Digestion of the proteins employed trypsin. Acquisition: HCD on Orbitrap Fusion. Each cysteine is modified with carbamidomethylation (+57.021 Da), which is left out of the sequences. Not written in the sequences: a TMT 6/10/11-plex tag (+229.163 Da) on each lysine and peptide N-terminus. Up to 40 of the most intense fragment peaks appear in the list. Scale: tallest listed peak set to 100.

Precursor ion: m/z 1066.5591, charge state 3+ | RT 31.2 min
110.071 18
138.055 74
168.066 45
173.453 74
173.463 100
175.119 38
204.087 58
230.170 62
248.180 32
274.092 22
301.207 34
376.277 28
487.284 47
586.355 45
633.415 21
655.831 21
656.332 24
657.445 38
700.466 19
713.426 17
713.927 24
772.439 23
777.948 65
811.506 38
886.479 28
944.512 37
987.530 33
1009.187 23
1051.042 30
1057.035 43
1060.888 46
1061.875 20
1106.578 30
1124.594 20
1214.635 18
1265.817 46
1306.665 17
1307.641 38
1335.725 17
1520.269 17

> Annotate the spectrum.
175.12 -> y1; 811.51 -> y7; 1265.82 -> y9; 633.42 -> y9²⁺; 713.43 -> y10²⁺; 777.95 -> y11²⁺; 944.51 -> y14²⁺; 1306.67 -> y20²⁺; 301.21 -> b1; 487.28 -> b2; 586.36 -> b3; 772.44 -> b4; 886.48 -> b5; 987.53 -> b6; 1124.59 -> b7; 655.83 -> b9²⁺; 1106.58 -> b7-H2O; 1060.89 -> parent-NH3³⁺; 110.07 -> imm H; 230.17 -> cleaved tag; 656.33 -> b9²⁺ M+1; 713.93 -> y10²⁺ M+1

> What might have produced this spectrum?
- AWVWNTHADFADECPKPELLAIR (prob. 0.99)

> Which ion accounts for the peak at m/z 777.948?
The m/z 777.948 peak is y11²⁺, meaning the last 11 residues (ECPKPELLAIR), charge 2+.

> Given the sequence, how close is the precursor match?
A theoretical m/z of 1066.5584 puts the error at +0.7 ppm.

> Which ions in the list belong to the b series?
b1, b2, b3, b4, b5, b6, b7 and b9.